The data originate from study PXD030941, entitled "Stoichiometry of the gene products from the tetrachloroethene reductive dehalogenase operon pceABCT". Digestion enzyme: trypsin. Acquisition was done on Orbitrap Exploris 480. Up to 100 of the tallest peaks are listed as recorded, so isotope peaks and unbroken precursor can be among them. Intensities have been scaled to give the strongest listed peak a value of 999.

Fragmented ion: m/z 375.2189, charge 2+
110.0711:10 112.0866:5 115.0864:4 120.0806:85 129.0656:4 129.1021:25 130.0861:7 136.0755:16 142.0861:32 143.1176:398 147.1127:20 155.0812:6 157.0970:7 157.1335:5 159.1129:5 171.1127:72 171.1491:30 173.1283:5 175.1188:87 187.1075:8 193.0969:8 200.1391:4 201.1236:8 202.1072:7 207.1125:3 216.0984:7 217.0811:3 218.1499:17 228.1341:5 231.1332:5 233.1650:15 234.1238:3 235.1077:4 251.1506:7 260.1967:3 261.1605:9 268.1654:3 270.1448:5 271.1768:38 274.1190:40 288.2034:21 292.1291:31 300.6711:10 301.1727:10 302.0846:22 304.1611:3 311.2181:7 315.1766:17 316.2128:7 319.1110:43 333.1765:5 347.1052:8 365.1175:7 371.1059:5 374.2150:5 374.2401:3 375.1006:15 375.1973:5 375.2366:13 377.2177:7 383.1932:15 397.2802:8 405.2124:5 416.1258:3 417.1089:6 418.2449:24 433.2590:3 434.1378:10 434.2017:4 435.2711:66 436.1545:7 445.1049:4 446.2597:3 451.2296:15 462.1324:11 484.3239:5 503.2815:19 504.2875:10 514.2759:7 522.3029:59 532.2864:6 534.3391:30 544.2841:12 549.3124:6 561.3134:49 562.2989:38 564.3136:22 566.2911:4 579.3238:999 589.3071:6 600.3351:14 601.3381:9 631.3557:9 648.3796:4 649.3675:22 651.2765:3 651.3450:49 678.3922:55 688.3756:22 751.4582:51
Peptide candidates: {"AVGSFLR": "99%"}
Calculated mass: 748.4232 Da
Explained intensity: 72%
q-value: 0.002
Observed mass: 748.423 Da
Residues the ladder does not order: none
Fragment matches: y5 at 579.3238 | a2 at 143.1176 | y1 at 175.1188 | Imm-F at 120.0806 | b2 at 171.1127 | y3 at 435.2711 | y4 at 522.3029 | y6 at 678.3922 | y5-H2O at 561.3134 | int GSF-H2O at 274.1190 | y2-NH3 at 271.1768 | y5-NH3 at 562.2989 | int GSF at 292.1291 | int VG-CO at 129.1021 | y3-NH3 at 418.2449 | y2 at 288.2034 | int FL-CO at 233.1650 | int FL at 261.1605 | int VG at 157.0970 | b3 at 228.1341 | Imm-R-NH3 at 112.0866 | int GSFL at 405.2124 | a3 at 200.1391 | int SF at 235.1077 | int SF-CO at 207.1125